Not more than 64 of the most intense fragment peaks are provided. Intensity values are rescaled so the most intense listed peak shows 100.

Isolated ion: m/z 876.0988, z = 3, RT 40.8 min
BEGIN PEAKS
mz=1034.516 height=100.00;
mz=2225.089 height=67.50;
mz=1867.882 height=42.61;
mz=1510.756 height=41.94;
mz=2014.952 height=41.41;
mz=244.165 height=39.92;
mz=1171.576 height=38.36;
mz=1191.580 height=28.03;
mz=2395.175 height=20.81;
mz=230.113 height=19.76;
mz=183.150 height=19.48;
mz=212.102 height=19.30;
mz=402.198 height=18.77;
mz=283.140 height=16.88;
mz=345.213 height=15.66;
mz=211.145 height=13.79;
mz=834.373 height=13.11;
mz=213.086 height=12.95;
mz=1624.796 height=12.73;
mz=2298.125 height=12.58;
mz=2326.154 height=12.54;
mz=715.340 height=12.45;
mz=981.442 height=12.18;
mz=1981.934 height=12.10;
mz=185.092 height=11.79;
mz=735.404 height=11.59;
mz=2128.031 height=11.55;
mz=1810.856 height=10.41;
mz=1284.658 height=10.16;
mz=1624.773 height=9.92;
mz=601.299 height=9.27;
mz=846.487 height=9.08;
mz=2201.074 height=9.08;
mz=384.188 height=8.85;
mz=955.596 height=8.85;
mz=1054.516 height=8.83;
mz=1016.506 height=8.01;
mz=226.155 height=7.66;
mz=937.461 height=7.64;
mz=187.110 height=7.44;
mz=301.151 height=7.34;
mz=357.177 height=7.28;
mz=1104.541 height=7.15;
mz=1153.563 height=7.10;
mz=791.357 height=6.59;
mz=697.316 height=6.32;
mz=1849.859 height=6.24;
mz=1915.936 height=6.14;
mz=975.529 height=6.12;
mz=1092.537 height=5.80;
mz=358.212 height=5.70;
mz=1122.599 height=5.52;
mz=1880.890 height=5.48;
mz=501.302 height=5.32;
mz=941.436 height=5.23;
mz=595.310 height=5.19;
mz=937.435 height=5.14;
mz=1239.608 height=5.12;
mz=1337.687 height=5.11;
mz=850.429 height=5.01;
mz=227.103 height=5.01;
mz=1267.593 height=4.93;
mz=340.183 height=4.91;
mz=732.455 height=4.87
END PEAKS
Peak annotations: 244.165 = y(2) +PK, 345.213 = y(3) +T, 501.302 = y(5) +GV, 735.404 = y(7) +FS, 850.429 = y(8) +D, 937.461 = y(9) +S, 1034.516 = y(10) +P, 1171.576 = y(11) +H, 1284.658 = y(12) +L, 1510.756 = y(14) +PE, 1624.796 = y(15) +N, 1810.856 = y(17) +GE, 1867.882 = y(18) +G, 2014.952 = y(19) +F, 2128.031 = y(20) +L, 2225.089 = y(21) +P, 2326.154 = y(22) +T, 301.151 = b(3) +ATQ, 402.198 = b(4) +T, 226.155 = y(2)-H2O, 1016.506 = y(10)-H2O, 1153.563 = y(11)-H2O, 1849.859 = y(18)-H2O, 1104.541 = y(21)-NH3^2, 283.140 = b(3)-H2O, 384.188 = b(4)-H2O, 595.310 = b(6)-NH3, 937.435 = b(18)-H2O^2, 183.150 = internal PL-CO, 185.092 = internal PS, 211.145 = internal PL, 212.102 = internal NP, 227.103 = internal PE, 230.113 = internal TQ, 358.212 = internal PLF, 601.299 = internal PLFGGE
Peptide: ATQTPLFGGENPELHPSDFSGVTPK (confidence 0.99)
Mods: none | Elemental formula: C117H176N30O39 | Theoretical neutral mass: 2625.2711 Da | Intensity explained: 72% | Cleavages seen: 17 of 24 | Source protein: Predicted protein (LOC112280123, A9U5D1) | Residues: 374-398 | Neutral mass: 2625.275 Da

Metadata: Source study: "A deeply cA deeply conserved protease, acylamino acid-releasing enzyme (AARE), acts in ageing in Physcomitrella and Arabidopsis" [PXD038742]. Recorded for this sample: organism: Physcomitrella patens. The digesting enzyme was trypsin. Instrument of acquisition: Q Exactive.